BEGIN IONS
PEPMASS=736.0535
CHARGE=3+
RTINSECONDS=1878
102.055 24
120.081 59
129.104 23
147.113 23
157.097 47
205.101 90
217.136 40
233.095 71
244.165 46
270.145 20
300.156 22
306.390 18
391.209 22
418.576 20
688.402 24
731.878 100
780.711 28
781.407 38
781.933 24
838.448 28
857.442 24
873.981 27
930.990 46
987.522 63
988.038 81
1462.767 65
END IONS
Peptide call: TMLDAIVPAKEAYDKAVGEGK
ID confidence: probable, 90%
Formula: C97H160N24O32S
Theoretical neutral mass: 2205.1351 Da
Bond coverage: 6 of 20
Source protein: phosphoenolpyruvate--glycerone phosphotransferase (dhaL, A0A4P9C736)
Protein positions: 129-149
Fragment matches:
E immonium 102.055
y_1-H2O 129.104
y_1 147.113
internal VG 157.097
a_2 205.101
b_2 233.095
internal LDA 300.156
y_7 688.402
y_14++ 731.878
y_15++ 781.407
y_18++ 930.990
y_19++ 987.522
y_14 1462.767

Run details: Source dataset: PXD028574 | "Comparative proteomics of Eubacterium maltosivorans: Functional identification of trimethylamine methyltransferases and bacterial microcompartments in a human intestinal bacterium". The origin of the sample is Eubacterium maltosivorans. Digestion of the proteins employed trypsin. MS/MS on Orbitrap Exploris 480, fragmentation by HCD.